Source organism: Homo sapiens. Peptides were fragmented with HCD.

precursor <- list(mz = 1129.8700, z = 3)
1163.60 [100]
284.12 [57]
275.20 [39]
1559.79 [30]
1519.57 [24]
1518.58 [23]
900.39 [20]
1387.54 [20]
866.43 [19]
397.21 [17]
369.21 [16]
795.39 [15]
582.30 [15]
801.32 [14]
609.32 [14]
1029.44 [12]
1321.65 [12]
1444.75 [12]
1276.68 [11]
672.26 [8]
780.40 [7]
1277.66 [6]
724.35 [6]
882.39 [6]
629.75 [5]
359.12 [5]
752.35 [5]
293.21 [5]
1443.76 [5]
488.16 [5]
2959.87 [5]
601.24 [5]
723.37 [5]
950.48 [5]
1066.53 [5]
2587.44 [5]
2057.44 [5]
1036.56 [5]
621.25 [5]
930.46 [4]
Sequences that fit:
* (carb)-LEKSHC(cam)IAEVENDEMPADLPSLAADFVESK - 90%
Mods: carbamylation on the N-terminus and carbamidomethylation on C6
Formula: C144H227N37O53S2
Error: +6.9 ppm
Matched intensity: 54%
Measured neutral mass: 3386.588 Da
Order not shown by the fragments: L1-M15, P16-D18, S21-L22, F26-K30
Assigned peaks:
* 284.12 = internal PAD
* 359.12 = internal END
* 369.21 = internal PSLA
* 397.21 = b3-NH3
* 582.30 = y11++
* 609.32 = y5
* 724.35 = y6
* 780.40 = y15++
* 795.39 = y7
* 866.43 = y8
* 1066.53 = y10
* 1163.60 = y11
* 1276.68 = y12
* 1559.79 = y15